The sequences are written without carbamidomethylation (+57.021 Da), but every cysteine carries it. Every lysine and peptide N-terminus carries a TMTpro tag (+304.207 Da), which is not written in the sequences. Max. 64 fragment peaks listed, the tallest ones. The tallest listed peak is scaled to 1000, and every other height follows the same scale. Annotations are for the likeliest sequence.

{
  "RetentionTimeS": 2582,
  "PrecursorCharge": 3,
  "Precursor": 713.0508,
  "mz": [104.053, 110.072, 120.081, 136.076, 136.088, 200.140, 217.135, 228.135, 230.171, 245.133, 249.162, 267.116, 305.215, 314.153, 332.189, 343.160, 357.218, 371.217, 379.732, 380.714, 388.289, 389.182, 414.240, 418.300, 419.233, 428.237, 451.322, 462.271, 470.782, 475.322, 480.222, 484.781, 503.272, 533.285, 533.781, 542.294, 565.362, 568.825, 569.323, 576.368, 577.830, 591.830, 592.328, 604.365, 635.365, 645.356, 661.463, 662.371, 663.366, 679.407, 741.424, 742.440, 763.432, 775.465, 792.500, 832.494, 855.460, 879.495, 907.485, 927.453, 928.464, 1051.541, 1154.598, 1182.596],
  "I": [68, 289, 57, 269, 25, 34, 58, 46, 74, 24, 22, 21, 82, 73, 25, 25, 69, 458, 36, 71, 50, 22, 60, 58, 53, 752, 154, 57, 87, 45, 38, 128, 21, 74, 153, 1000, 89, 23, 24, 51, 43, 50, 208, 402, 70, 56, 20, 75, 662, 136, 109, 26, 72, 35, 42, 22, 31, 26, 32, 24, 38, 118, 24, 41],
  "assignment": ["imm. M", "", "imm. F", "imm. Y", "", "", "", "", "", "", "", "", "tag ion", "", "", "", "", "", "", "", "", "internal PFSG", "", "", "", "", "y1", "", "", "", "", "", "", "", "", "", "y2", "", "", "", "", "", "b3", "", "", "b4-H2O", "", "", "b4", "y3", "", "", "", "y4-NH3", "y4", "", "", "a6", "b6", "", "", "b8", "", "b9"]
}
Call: GTEAPFSGMYLNNK 0.99
PTMs: only the fixed ones
Molecular formula: C83[13C]14H151N19[15N]4O28S
Theoretical neutral mass: 2136.1171 Da
Precursor error: +6.3 ppm
From protein: Methionine-R-sulfoxide reductase B2, mitochondrial (Msrb2, Q78J03)
Position in protein: 63-76
Protein's organism: Mus musculus
Observed mass: 2136.131 Da
Order taken from the database: G1-E3, P5-F6, S7-G8

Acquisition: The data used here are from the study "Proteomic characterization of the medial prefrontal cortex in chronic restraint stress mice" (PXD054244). The specimen is from Mus musculus. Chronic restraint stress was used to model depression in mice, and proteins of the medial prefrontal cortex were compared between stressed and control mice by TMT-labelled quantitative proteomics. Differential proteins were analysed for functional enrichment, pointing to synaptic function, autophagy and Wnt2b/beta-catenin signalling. The sample: material: medial prefrontal cortex. The proteins underwent trypsin digestion. The measurements were made on Orbitrap Fusion Lumos.